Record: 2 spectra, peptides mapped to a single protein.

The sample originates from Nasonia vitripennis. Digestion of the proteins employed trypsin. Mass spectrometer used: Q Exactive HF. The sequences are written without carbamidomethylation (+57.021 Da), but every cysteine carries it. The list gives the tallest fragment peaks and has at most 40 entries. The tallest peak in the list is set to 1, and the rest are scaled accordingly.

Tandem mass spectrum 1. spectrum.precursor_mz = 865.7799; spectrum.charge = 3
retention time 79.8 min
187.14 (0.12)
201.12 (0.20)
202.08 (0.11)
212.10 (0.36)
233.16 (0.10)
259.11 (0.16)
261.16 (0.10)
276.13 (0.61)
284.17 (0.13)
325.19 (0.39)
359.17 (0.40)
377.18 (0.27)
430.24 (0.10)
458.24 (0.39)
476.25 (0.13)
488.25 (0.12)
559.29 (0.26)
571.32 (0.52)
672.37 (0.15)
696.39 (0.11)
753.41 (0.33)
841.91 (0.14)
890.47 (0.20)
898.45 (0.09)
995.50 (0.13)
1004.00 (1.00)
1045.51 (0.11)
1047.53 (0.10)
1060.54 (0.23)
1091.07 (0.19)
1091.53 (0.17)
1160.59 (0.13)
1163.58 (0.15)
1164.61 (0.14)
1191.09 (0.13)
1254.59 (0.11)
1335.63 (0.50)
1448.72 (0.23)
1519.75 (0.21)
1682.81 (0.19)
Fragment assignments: 201.12 is internal TV | 212.10 is internal PN | 259.11 is b2-NH3 | 276.13 is b2 | 284.17 is y2 | 325.19 is internal IPN | 359.17 is b3-H2O | 377.18 is b3 | 458.24 is b4-H2O | 476.25 is b4 | 488.25 is internal PNIY | 559.29 is internal PNIYA | 571.32 is b5-H2O | 672.37 is internal PNIYAI | 696.39 is y6 | 753.41 is y7 | 841.91 is y15 2+ | 890.47 is y8 | 898.45 is y16 2+ | 995.50 is y18-NH3 2+ | 1004.00 is y18 2+ | 1060.54 is y19 2+ | 1160.59 is y21 2+ | 1163.58 is y10 | 1335.63 is y12 | 1448.72 is y13 | 1519.75 is y14 | 1682.81 is y15
Ranking:
1) FQTVIPNIYAIGDCIHGPMLAHK, very high

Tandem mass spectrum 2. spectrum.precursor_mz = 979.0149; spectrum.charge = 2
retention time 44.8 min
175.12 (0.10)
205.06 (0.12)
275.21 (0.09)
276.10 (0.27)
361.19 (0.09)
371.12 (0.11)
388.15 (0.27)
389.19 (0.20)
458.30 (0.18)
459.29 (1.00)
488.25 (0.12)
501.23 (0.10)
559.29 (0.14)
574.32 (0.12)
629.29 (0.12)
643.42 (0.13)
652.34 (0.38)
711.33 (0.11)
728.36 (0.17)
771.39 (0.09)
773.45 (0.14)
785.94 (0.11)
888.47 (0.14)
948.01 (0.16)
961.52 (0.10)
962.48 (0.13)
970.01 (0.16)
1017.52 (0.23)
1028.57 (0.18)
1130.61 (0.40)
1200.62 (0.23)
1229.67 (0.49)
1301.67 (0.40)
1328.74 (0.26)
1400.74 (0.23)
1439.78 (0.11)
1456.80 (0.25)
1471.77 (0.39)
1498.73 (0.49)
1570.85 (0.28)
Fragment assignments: 275.21 is y2 | 371.12 is b4-NH3 | 388.15 is b4 | 459.29 is y4 | 501.23 is b5 | 574.32 is y5 | 629.29 is b6 | 711.33 is b7-NH3 | 728.36 is b7 | 773.45 is y7 | 888.47 is y8 | 970.01 is parent-H2O 2+ | 1017.52 is y9 | 1130.61 is y10 | 1229.67 is y11 | 1328.74 is y12 | 1439.78 is y13-NH3 | 1456.80 is y13 | 1498.73 is b14
Ranking:
1) SNGEIQVVLEDAKDPSKK, very high

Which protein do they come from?
Dihydrolipoyl dehydrogenase (A0A7M7G3F1).

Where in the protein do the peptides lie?
SNGEIQVVLEDAKDPSKK (283-300), FQTVIPNIYAIGDCIHGPMLAHK (342-364).

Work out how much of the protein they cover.
The covered part amounts to 41 of 508 residues (8%).